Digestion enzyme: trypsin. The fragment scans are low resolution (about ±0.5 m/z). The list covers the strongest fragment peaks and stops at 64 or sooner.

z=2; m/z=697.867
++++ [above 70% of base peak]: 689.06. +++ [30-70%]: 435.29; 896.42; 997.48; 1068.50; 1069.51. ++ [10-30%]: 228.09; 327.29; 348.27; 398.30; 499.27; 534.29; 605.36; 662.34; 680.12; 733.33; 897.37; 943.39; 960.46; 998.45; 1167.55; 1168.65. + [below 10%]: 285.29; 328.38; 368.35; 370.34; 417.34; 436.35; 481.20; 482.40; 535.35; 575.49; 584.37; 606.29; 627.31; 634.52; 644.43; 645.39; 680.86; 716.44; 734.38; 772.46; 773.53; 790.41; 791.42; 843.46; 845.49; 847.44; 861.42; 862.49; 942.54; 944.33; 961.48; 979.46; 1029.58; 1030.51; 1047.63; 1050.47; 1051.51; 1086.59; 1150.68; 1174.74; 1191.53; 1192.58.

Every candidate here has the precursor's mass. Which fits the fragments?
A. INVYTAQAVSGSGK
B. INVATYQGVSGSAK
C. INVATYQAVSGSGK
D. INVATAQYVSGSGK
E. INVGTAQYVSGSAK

Candidate C, INVATYQAVSGSGK.

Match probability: 0.99
Annotation: prec-H2O++ (689.06), y11 (1068.50), y10 (997.48), y9 (896.42), y5 (435.29), y11 iso1 (1069.51), y8 (733.33), y10 iso1 (998.45), y7 (605.36), b9 (960.46), y12 (1167.55), b3 (327.29), y9 iso1 (897.37), b2 (228.09), y6 (534.29), b4 (398.30), y4 (348.27), b9-NH3 (943.39), y12 iso1 (1168.65), b5 (499.27), b6 (662.34), y11-H2O (1050.47), y12-H2O++ (575.49), y8 iso1 (734.38), b6-H2O (644.43), b7 (790.41), b8 (861.42), b12 (1191.53), y12++ (584.37), y5 iso1 (436.35), b5-H2O (481.20), b9 iso1 (961.48), b10 (1047.63), b10-H2O (1029.58), y7 iso1 (606.29), b9-NH3 iso1 (944.33), y6 iso1 (535.35), b9-H2O (942.54), b7-H2O (772.46), b8-H2O (843.46), b12 iso1 (1192.58), y10-H2O (979.46), b7 iso1 (791.42), b8 iso1 (862.49), a4 (370.34), y8-NH3 (716.44), b11-H2O (1086.59)